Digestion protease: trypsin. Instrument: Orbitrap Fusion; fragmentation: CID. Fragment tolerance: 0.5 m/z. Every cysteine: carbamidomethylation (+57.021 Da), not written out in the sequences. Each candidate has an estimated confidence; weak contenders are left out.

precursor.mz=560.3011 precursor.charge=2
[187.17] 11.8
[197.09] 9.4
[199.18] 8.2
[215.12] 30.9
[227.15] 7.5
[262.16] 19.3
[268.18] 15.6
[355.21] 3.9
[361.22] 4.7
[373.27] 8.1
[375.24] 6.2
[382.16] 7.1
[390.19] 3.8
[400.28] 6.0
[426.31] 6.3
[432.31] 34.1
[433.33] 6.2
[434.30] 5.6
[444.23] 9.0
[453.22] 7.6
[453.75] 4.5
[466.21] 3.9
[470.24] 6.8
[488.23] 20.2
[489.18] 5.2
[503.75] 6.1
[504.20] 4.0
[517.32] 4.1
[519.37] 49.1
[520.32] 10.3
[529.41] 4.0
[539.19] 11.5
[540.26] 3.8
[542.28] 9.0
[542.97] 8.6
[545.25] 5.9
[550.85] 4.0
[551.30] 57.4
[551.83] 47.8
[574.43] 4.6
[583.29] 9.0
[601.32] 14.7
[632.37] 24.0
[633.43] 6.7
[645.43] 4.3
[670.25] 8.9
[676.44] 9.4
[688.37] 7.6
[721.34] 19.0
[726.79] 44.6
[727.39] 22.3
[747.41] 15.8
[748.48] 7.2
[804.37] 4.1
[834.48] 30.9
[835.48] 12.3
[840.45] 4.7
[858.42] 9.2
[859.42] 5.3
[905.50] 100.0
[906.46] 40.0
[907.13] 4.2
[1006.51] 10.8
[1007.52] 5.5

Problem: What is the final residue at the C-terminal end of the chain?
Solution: Arginine, R.

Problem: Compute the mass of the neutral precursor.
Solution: 1118.588 Da = 2 × (m/z − 1.00728).

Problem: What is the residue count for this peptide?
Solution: Length: 11 residues.

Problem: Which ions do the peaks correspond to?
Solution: 262.16 = y2, 375.24 = y3, 432.31 = y4, 519.37 = y5, 632.37 = y6, 747.41 = y7, 834.48 = y8, 905.50 = y9, 453.22 = y9++, 1006.51 = y10, 503.75 = y10++, 215.12 = b2, 373.27 = b4, 488.23 = b5, 601.32 = b6, 688.37 = b7, 858.42 = b9, 444.23 = y9-H2O++, 197.09 = b2-H2O, 268.18 = b3-H2O, 355.21 = b4-H2O, 470.24 = b5-H2O, 583.29 = b6-H2O, 670.25 = b7-H2O, 727.39 = b8-H2O, 840.45 = b9-H2O, 187.17 = a2, 551.30 = parent-H2O++, 433.33 = y4 isotope, 489.18 = b5 isotope, 520.32 = y5 isotope, 633.43 = y6 isotope, 748.48 = y7 isotope, 835.48 = y8 isotope, 859.42 = b9 isotope, 906.46 = y9 isotope, 1007.52 = y10 isotope

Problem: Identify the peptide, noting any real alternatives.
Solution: ITASDLSGLSR
Conf.: confident
Also possible: none found

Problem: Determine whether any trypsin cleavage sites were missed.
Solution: None.